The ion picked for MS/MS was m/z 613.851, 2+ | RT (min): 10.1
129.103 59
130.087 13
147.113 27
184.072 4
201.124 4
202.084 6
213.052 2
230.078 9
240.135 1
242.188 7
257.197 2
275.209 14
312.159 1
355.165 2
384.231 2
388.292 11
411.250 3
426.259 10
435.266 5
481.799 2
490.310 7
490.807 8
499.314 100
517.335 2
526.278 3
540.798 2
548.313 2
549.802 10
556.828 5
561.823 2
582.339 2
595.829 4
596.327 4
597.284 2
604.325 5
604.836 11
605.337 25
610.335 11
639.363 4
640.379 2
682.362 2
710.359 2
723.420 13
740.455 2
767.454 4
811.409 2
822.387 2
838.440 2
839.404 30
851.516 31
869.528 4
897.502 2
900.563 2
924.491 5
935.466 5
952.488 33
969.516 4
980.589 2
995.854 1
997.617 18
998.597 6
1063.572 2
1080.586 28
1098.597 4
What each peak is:
- y1 +K, 147.113
- y2 +K, 275.209
- y3 +L, 388.292
- y4 +E, 517.335
- y7 +NRI, 900.563
- y8 +P, 997.617
- y8++, 499.314
- y9++ +D, 556.828
- b2 +ND, 230.078
- b5 +PNR, 597.284
- b6 +I, 710.359
- b7 +E, 839.404
- b8 +L, 952.488
- b9 +K, 1080.586
- b9++, 540.798
- y1-H2O, 129.103
- y1-NH3, 130.087
- y2-H2O, 257.197
- y8-NH3, 980.589
- y8-H2O++, 490.310
- y9-NH3++, 548.313
- b2-NH3, 213.052
- b7-NH3, 822.387
- b8-NH3, 935.466
- a2, 202.084
- a6, 682.362
- a7, 811.409
- a8, 924.491
- precursor-H2O++, 604.836
- precursor-NH3++, 605.337
- int. LK, 242.188
- int. PNRIE, 610.335
- int. PNRIEL, 723.420
- y8-H2O++ 13C, 490.807
First choice: NDPNRIELKK
ID confidence: 99%
Elemental formula: C52H91N17O17 | Theoretical neutral mass: 1225.6779 Da | Share of listed intensity explained: 78% | Backbone bonds with an ion: 8 of 9 | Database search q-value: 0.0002 | Measured neutral mass: 1225.687 Da | Stretches of unproven order: N4-R5

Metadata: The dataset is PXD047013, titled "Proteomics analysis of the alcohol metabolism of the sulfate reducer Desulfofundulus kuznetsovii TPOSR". Biological source: Desulfofundulus sp. TPOSR. The sample: strain: TPOSR (DSM 110707); genome: GCF_011393055.1; material: cells; treatment: lactate (20 mM) as electron donor; time: mid-exponential phase. Proteins were cut into peptides with trypsin. For these measurements the instrument was Orbitrap Exploris 480 and fragmentation was done by HCD.